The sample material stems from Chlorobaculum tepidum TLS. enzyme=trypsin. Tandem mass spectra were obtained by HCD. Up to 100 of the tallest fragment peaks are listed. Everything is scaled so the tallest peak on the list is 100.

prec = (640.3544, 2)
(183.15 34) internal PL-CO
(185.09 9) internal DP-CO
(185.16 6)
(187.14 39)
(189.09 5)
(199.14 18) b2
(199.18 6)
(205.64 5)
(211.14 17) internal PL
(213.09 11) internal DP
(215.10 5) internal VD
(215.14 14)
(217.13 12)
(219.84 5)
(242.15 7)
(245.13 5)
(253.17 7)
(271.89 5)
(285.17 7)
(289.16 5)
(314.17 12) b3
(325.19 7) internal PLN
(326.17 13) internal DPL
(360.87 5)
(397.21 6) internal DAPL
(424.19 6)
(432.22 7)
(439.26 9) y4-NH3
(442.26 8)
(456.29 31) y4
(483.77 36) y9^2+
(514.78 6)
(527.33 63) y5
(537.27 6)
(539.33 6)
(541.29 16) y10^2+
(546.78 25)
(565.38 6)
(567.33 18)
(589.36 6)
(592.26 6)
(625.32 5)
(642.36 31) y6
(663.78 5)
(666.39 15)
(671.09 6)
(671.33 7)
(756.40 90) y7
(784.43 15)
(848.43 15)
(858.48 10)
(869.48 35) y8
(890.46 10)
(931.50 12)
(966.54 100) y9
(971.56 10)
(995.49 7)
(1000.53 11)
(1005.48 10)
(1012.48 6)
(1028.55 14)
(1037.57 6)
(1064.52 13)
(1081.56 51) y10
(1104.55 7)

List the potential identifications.
VVDPLNDAPLAR
Estimated confidence: 99%
Further peaks fit a co-eluting peptide: M[+15.9949]YLVNLGVSGGR, 2+, precursor 641.33. Ions: y3 = 289.16; b3 = 424.19; y9 = 858.48; y10 = 971.56